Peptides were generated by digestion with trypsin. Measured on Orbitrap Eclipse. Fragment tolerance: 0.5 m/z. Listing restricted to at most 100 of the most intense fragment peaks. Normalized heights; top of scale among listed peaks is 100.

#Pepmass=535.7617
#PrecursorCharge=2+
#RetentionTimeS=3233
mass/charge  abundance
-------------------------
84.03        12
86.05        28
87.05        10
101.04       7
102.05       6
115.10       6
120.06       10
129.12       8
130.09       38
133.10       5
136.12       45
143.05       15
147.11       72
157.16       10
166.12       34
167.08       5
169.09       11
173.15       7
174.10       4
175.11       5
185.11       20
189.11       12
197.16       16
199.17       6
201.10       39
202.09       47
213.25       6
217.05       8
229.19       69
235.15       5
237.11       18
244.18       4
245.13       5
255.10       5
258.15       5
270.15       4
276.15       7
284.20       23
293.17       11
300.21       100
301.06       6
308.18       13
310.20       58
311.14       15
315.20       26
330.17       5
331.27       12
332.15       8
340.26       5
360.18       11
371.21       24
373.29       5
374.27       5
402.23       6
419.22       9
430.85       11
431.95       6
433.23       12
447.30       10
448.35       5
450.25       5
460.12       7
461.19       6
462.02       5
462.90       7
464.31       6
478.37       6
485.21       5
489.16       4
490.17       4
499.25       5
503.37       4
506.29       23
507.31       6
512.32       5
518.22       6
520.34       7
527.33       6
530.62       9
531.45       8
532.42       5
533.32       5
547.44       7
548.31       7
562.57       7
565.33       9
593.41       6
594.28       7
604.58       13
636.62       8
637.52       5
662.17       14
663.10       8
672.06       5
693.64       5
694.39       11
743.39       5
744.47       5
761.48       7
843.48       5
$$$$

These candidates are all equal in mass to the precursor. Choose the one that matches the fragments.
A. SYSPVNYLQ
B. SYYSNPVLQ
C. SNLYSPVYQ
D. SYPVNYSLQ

Selected: C, SNLYSPVYQ.

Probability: 99%
Fragment assignments:
| m/z | ion |
|---|---|
| 86.05 | imm(L/I) |
| 129.12 | y1-H2O |
| 130.09 | y1-NH3 |
| 136.12 | imm(Y) |
| 147.11 | y1 |
| 185.11 | b2-NH3 |
| 202.09 | b2 |
| 293.17 | y2-NH3 |
| 310.20 | y2 |
| 315.20 | b3 |
| 478.37 | b4 |
| 506.29 | y4 |
| 507.31 | y4 M+1 |
| 565.33 | b5 |
| 593.41 | y5 |
| 743.39 | b7-H2O |
| 761.48 | b7 |